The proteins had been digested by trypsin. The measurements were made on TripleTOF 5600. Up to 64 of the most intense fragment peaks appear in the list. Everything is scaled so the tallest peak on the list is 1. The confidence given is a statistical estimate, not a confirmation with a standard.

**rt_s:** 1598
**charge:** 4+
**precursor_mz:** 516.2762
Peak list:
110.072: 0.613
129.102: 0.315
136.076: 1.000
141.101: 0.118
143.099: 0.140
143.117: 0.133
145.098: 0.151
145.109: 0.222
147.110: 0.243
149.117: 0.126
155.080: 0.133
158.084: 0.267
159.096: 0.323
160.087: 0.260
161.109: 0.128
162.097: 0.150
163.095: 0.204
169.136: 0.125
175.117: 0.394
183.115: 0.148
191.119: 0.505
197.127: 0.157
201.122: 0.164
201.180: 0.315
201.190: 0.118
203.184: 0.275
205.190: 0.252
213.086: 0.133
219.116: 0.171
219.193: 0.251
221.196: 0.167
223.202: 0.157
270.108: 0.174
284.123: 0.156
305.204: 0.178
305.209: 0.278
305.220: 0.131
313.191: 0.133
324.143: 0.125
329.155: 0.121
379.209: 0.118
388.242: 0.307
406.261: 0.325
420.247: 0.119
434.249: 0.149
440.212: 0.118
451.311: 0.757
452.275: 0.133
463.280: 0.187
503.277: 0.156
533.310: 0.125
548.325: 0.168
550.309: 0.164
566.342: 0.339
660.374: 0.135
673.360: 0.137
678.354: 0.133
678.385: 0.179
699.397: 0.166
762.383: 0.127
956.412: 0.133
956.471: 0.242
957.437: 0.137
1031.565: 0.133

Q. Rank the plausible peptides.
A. (itraq8)-TGSQYDIQEAVDK(itraq8) (confident)

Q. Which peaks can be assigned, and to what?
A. 136.08: immonium Y | 305.21: intact tag | 406.26: b1+ | 451.31: y1+ | 463.28: b2+ | 548.33: y2-H2O+ | 550.31: b3+ | 566.34: y2+ | 660.37: b4-H2O+ | 678.39: b4+ | 956.47: b6+

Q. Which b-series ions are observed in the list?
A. b1, b2, b3, b4 and b6.

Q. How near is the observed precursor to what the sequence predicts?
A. m/z calculated: 516.2783. Resulting error: -4.0 ppm.

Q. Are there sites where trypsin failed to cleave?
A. Missed sites: 0.

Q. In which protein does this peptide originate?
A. SH3 domain-containing protein (DSP, A0ABI7XPD1), residues 2533 to 2545.